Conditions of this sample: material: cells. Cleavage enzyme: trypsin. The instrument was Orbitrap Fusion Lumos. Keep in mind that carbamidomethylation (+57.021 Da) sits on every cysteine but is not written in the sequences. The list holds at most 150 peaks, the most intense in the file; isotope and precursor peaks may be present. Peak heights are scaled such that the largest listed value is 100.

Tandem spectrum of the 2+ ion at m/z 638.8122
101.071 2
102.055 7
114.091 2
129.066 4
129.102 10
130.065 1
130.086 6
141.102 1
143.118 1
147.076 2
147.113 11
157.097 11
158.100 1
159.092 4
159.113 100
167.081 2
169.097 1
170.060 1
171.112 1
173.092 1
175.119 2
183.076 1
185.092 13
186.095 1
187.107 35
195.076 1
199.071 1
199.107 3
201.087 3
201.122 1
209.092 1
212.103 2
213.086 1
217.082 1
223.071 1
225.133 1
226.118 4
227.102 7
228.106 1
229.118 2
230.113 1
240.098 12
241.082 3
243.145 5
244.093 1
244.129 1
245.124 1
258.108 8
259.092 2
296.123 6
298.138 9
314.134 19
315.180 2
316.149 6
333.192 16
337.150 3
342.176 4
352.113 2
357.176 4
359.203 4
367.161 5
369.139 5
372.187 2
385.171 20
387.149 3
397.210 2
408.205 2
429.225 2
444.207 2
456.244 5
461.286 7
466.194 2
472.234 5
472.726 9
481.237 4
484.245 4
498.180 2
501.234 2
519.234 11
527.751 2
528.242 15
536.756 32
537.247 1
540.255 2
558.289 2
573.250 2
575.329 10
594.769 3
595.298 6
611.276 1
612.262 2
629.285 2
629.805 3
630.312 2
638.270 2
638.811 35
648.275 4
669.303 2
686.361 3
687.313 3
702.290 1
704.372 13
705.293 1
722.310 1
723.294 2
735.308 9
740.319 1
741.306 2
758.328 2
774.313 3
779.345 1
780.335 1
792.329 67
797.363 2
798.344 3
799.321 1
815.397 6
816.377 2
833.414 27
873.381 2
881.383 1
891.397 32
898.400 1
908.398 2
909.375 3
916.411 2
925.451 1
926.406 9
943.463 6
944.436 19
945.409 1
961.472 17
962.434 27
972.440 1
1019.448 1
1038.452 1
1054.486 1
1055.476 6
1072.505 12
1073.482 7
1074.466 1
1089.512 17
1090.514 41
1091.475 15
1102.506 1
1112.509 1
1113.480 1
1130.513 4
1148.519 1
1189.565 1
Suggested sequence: SVEQEENKWK
Confidence: near certain
Mods: none
Monoisotopic mass: 1275.6095 Da
Bond coverage: 9 of 9
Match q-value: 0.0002
Order not shown by the fragments: none
Peak labels: 101.071 [imm(Q)]; 102.055 [imm(E)]; 129.102 [y1-H2O]; 130.086 [y1-NH3]; 147.113 [y1]; 159.092 [imm(W)]; 159.113 [a2]; 169.097 [b2-H2O]; 187.107 [b2]; 201.122 [int VE-CO]; 229.118 [int VE]; 230.113 [int EQ-CO]; 240.098 [int EQ-H2O]; 241.082 [int EE-H2O]; 243.145 [int NK]; 244.093 [int EN]; 258.108 [int EQ]; 259.092 [int EE]; 298.138 [b3-H2O]; 315.180 [y2-H2O]; 316.149 [b3]; 333.192 [y2]; 357.176 [int VEQ]; 369.139 [int EQE-H2O]; 372.187 [int ENK]; 387.149 [int EQE]; 408.205 [y6-H2O^2]; 429.225 [int NKW]; 444.207 [b4]; 461.286 [y3]; 472.234 [y7-H2O^2]; 481.237 [y7^2]; 536.756 [y8-H2O^2]; 537.247 [y8-NH3^2]; 573.250 [b5]; 575.329 [y4]; 595.298 [y9^2]; 629.805 [precursor-H2O^2]; 630.312 [precursor-H2O^2 M+1]; 638.811 [precursor^2]; 686.361 [y5-H2O]; 702.290 [b6]; 704.372 [y5]; 815.397 [y6-H2O]; 833.414 [y6]; 943.463 [y7-H2O]; 944.436 [b8]; 961.472 [y7]; 1072.505 [y8-H2O]; 1073.482 [y8-NH3]; 1090.514 [y8]; 1112.509 [b9-H2O]; 1113.480 [b9-NH3]; 1130.513 [b9]